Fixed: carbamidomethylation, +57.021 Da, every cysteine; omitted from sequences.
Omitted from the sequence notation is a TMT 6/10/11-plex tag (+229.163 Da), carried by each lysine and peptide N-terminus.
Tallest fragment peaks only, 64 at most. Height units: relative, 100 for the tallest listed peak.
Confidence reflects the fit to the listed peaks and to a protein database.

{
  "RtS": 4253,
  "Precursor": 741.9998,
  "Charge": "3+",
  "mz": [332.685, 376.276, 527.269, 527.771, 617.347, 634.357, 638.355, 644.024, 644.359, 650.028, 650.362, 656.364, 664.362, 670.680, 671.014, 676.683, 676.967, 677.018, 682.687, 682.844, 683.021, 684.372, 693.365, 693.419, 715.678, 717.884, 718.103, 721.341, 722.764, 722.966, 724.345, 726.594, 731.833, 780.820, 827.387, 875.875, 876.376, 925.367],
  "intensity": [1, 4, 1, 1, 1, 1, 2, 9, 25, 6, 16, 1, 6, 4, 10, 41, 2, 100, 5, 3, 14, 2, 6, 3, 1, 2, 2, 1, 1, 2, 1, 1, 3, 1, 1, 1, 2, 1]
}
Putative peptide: RYDS(+79.97)IES(+79.97)LRGS(+79.97)DK - 70%
Fragment assignments: b3 at 664.362; y1 at 376.276; y10-H3PO4^2+ at 731.833; b12-H3PO4^2+ isotope at 876.376; y7-H3PO4^2+ isotope at 527.771; b3^2+ at 332.685; y10^2+ at 780.820; b12-H3PO4^2+ at 875.875; y4-H3PO4 at 617.347; y7-H3PO4^2+ at 527.269

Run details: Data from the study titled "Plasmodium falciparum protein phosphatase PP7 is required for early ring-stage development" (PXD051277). This one is from Plasmodium falciparum 3D7. The sample: strain: 3D7 DiCre PP7-HA:loxP; material: schizonts (saponin-lysed parasite pellet); medium: RPMI 1640 with Albumax II in human erythrocytes; extract: SMOAC phosphopeptide enrichment, basic reversed-phase fractionation; tmt channels: vehicle (DMSO) vs rapamycin-induced PP7 disruption, 5 each; fraction: fraction 4. The proteins had been digested by trypsin. The measurements used Orbitrap Eclipse as the mass spectrometer and CID for fragmentation.